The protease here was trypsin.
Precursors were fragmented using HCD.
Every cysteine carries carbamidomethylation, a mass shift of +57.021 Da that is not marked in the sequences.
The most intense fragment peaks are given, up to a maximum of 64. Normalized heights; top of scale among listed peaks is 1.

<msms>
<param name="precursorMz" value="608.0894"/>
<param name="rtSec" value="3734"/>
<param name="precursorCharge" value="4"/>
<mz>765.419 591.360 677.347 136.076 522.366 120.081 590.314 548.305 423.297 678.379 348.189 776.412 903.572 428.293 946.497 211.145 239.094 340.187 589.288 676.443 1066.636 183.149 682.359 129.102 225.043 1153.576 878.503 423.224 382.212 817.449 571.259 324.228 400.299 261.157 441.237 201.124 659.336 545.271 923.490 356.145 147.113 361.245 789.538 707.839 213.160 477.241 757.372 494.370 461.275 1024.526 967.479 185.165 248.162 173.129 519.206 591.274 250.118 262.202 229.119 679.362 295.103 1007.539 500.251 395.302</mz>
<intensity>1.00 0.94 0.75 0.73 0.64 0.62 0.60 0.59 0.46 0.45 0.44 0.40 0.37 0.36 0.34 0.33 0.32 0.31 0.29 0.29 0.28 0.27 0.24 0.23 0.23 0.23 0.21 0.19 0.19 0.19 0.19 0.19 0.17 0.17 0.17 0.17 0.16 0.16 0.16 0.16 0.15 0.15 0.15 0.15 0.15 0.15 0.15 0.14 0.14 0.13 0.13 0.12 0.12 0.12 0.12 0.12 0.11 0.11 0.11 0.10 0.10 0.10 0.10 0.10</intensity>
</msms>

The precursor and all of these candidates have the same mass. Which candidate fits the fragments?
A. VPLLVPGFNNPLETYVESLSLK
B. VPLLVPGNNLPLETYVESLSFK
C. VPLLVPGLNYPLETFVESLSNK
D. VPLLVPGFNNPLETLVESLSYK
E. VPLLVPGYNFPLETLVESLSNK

C
Matching the b and y ions to the spectrum gives 4 for A, 4 for B, 16 for C, 4 for D and 10 for E.

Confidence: very high
Explained peaks: F immonium at 120.08, y1-H2O at 129.10, Y immonium at 136.08, y1 at 147.11, int. SL-CO at 173.13, int. PL-CO at 183.15, int. LV-CO at 185.17, int. SL at 201.12, int. PL at 211.15, int. LV at 213.16, int. VE at 229.12, y2 at 261.16, int. PLL at 324.23, int. PLE at 340.19, y3 at 348.19, int. PGLN at 382.21, a4 at 395.30, b4 at 423.30, int. PLET at 441.24, y4 at 461.28, a5 at 494.37, b5 at 522.37, int. PGLNY at 545.27, y5 at 548.31, y6-H2O at 659.34, b7 at 676.44, y6 at 677.35, y12^2 at 682.36, y7 at 776.41, b9 at 903.57, y8 at 923.49, y9 at 1024.53, b10 at 1066.64, y10 at 1153.58